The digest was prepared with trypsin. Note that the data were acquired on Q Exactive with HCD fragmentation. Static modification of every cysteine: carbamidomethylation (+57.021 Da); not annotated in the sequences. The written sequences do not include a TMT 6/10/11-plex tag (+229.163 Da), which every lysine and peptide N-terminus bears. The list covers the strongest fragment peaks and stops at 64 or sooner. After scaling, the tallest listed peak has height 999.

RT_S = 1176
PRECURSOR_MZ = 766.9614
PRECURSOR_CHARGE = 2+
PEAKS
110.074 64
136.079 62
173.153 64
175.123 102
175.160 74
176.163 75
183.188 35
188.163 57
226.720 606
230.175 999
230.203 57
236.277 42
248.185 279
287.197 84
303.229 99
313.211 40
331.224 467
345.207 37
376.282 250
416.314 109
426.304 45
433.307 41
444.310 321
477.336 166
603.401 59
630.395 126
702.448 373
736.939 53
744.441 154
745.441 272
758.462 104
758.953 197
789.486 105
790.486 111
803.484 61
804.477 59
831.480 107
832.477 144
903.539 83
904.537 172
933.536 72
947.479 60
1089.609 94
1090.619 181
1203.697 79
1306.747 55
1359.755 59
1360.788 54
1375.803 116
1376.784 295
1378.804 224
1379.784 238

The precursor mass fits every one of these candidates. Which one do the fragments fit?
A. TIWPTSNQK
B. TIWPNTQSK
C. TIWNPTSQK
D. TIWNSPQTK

Final answer: D, TIWNSPQTK. b and y ions that find a matching peak: 6 for A, 6 for B, 8 for C and 11 for D.

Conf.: 0.99
Assigned peaks: 230.175: intact tag, 303.229: a1, 331.224: b1, 376.282: y1, 416.314: a2, 426.304: b2-H2O, 444.310: b2, 477.336: y2, 630.395: b3, 702.448: y4, 744.441: b4, 758.462: parent-NH3²⁺, 789.486: y5, 803.484: a5, 804.477: a5 M+1, 831.480: b5, 903.539: y6, 1089.609: y7